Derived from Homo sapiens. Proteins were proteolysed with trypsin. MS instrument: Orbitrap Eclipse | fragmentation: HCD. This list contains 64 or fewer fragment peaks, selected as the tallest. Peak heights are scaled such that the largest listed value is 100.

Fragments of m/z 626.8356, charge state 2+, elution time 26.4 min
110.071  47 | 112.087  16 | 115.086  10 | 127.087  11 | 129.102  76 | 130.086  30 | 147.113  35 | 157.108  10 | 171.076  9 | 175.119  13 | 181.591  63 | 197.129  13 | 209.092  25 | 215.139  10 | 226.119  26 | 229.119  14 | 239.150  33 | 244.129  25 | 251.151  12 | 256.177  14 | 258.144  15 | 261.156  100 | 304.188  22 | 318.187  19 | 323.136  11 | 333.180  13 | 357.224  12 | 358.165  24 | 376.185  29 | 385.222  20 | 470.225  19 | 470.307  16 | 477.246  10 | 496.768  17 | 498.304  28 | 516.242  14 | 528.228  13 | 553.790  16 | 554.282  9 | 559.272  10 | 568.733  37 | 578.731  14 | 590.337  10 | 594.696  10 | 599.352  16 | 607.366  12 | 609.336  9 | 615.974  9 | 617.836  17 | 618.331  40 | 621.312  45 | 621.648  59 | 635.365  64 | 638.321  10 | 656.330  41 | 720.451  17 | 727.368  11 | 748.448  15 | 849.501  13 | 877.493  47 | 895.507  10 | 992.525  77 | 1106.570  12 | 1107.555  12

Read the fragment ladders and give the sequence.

In neutral form, the 2+ precursor at m/z 626.8356 has a mass of 1251.657 Da.

y-ion ladder, read starting at the C-terminus, from H2O plus a proton (19.018):
y1 147.113: +128.095 = K
y2 261.156: +114.043 = N
y3 376.185: +115.029 = a gap consistent with D
MH+ exceeds the last y ion by 876.48, corresponding to residues not identified by this step

With a proton (1.007) as the starting point, the b ladder from the N-terminus reads:
b2 256.177: +255.170 = a gap that could be R + V
b3 385.222: +129.045 = E
b4 498.304: +113.082 = L/I
b5 635.365: +137.061 = H
b6 748.448: +113.083 = L/I
b7 877.493: +129.045 = E
b8 992.525: +115.032 = a gap consistent with D
b9 1106.570: +114.045 = N
Beyond the last b ion, up to the whole peptide (MH+, less water): 128.08 = K

Partial sequence: [255.170]ELHLE[115.032]NK. Leu and Ile weigh the same, so both are written L.

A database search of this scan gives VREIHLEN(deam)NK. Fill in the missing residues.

VR accounts for the 255.170 gap (calc. 255.170).
N(deam) accounts for the 115.032 gap (calc. 115.027).
Its calculated mass is 1251.657 Da, and the precursor gives 1251.657.

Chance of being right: 99%
Assignments: y2+ = 261.156; b8+ = 992.525; y1-H2O+ = 129.102; b5+ = 635.365; imm. H = 110.071; b7+ = 877.493; parent-NH3++ = 618.331; y1+ = 147.113; b2-NH3+ = 239.150; y1-NH3+ = 130.086; y3+ = 376.185; b4+ = 498.304; y2-NH3+ = 244.129; LEN(deam) internal = 358.165; b3+ = 385.222; b5++ = 318.187; parent-H2O++ = 617.836; b8++ = 496.768; a6+ = 720.451; imm. R-NH3 = 112.087; b9++ = 553.790; b6+ = 748.448; b2+ = 256.177; a7+ = 849.501; b9+ = 1106.570; a3+ = 357.224; IH internal = 251.151